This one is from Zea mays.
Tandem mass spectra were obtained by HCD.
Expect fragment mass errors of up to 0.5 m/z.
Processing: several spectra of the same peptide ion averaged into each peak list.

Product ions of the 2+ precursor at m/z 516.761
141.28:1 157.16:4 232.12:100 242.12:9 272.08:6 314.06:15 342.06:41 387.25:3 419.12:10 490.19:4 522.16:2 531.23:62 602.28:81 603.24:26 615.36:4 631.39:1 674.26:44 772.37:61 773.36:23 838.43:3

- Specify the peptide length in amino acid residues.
  The peptide is 10 residues long.

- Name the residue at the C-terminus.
  Residue: arginine (R).

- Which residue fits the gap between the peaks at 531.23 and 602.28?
  The spacing of 71.05 matches alanine (A), whose residue mass is 71.04.

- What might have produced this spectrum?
  EMVAALADGR
Match confidence: 99%
Other possibilities: none

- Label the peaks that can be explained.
  157.16: y1-H2O
232.12: y2
342.06: b3-H2O
531.23: y5
602.28: y6
603.24: y6 iso1
615.36: b6
772.37: y8
773.36: y8 iso1

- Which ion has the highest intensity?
  m/z 232.12 is assigned as y2, that is, the last 2 residues (GR), charge 1+.

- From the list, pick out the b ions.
  b6.

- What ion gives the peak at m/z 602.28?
  m/z 602.28: y6, the last 6 residues (ALADGR), charge 1+.

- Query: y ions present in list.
  y2, y5, y6 and y8.